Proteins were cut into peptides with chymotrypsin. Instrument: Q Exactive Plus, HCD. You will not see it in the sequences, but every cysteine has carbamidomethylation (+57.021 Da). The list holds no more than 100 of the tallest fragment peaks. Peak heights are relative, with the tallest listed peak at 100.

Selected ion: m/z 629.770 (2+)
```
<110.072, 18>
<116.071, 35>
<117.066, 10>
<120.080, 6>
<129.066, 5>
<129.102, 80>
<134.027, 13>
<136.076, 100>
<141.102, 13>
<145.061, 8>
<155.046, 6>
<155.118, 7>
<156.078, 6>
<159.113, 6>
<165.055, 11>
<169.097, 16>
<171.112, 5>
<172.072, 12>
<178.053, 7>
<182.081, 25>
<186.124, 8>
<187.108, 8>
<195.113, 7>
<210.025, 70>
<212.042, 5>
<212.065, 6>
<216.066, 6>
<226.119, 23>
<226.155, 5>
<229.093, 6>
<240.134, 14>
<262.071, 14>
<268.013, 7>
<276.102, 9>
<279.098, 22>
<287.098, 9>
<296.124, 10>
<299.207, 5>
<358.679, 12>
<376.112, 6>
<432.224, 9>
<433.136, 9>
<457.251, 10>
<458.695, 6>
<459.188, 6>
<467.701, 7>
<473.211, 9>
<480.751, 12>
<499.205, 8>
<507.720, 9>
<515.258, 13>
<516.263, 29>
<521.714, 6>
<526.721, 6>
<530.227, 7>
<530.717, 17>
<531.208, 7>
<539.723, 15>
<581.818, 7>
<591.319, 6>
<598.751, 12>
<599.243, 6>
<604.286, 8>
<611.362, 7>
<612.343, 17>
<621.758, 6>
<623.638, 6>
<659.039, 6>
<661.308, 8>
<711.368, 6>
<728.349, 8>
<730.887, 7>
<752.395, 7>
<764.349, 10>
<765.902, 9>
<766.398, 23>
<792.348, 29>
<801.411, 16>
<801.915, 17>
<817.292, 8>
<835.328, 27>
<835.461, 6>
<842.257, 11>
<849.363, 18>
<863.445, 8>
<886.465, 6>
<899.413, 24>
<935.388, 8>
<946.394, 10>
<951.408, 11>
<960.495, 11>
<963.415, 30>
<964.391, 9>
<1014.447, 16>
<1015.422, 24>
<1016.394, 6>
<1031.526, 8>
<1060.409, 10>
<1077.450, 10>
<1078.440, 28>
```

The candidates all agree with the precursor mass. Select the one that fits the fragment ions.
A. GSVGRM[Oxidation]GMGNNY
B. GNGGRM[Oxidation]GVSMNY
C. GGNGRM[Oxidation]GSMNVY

A = GSVGRM[Oxidation]GMGNNY.

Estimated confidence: 98%
Fragment assignments:
- a2, 117.07
- Imm-Y, 136.08
- b2, 145.06
- y1, 182.08
- b3-H2O, 226.12
- y2-NH3, 279.10
- y2, 296.12
- b5, 457.25
- b11-H2O^2, 530.23
- b11-NH3^2, 530.72
- b6, 604.29
- b7, 661.31
- b8-CH4SO, 728.35
- a8, 764.35
- b8, 792.35
- b9, 849.36
- b10-CH4SO, 899.41
- b10-NH3, 946.39
- y9-CH4SO, 951.41
- b10, 963.42
- b11, 1077.45